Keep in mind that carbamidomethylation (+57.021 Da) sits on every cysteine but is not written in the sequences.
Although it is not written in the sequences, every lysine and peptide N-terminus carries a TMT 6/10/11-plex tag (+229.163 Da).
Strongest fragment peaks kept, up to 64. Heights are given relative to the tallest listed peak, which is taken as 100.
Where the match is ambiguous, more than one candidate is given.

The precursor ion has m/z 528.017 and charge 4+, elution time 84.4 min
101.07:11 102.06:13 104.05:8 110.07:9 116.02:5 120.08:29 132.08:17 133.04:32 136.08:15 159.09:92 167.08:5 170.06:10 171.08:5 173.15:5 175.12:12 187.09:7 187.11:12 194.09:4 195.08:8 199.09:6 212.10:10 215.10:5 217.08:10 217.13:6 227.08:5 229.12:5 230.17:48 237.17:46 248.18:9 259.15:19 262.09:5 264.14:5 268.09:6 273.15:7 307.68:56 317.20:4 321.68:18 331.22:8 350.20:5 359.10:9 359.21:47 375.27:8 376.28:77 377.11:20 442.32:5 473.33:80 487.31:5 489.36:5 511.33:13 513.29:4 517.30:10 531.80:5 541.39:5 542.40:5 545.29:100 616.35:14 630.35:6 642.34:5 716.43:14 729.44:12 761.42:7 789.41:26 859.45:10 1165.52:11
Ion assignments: 102.06 [immonium E], 120.08 [immonium F], 133.04 [immonium C(cam)], 159.09 [immonium W], 187.11 [int(DV-CO)], 215.10 [int(DV)], 217.08 [int(TD)], 229.12 [int(VE)], 230.17 [intact tag], 237.17 [y2++], 262.09 [int(CT)], 331.22 [a1], 350.20 [y4-NH3++], 359.10 [int(CTD-H2O)], 359.21 [b1], 376.28 [y1], 377.11 [int(CTD)], 473.33 [y2], 517.30 [a2], 545.29 [b2], 642.34 [b3], 716.43 [y4], 761.42 [a4], 789.41 [b4], 1165.52 [b7]
ID: EWPFCTDVEWGPK [very high]
Calculated mass: 2108.0443 Da | Matched intensity: 66% | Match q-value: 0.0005 | Observed mass: 2108.039 Da | Order not fixed by the main ion series: C5-D7, V8-E9, W10-G11

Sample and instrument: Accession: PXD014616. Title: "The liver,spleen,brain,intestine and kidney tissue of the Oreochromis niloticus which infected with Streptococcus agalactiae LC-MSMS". Sample from Oreochromis niloticus niloticus. Sample details: fraction: 10. The enzyme used for digestion was trypsin. The mass spectrometer used was Q Exactive, with HCD as the fragmentation method.